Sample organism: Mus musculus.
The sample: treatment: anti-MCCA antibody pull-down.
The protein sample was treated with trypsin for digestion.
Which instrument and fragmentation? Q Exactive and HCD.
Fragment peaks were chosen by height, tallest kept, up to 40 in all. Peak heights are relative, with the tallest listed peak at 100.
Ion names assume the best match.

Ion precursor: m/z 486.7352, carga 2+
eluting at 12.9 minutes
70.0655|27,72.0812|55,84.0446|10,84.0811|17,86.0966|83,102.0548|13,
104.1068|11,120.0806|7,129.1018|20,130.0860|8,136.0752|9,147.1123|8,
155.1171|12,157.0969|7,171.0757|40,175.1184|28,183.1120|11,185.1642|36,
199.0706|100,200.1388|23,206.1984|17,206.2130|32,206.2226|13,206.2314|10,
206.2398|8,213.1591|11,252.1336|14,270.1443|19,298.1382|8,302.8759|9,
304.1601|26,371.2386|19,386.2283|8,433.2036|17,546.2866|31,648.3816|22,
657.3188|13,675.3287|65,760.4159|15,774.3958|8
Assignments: 175.12 [y1], 304.16 [y2], 433.20 [y3], 546.29 [y4], 675.33 [y5], 774.40 [y6], 199.07 [b2], 298.14 [b3], 657.32 [y5-H2O], 171.08 [a2], 270.14 [a3], 129.10 [internal GV-CO], 157.10 [internal GV], 72.08 [imm(V)], 84.04 [imm(E-H2O)], 86.10 [imm(L/I)], 102.05 [imm(E)]
Peptide: (+26.02)-DGVEIEER (good, 85%)
Precursor error: -0.1 ppm | Share of listed intensity explained: 61% | Cleavages seen: 6 of 7 | Species: Mus musculus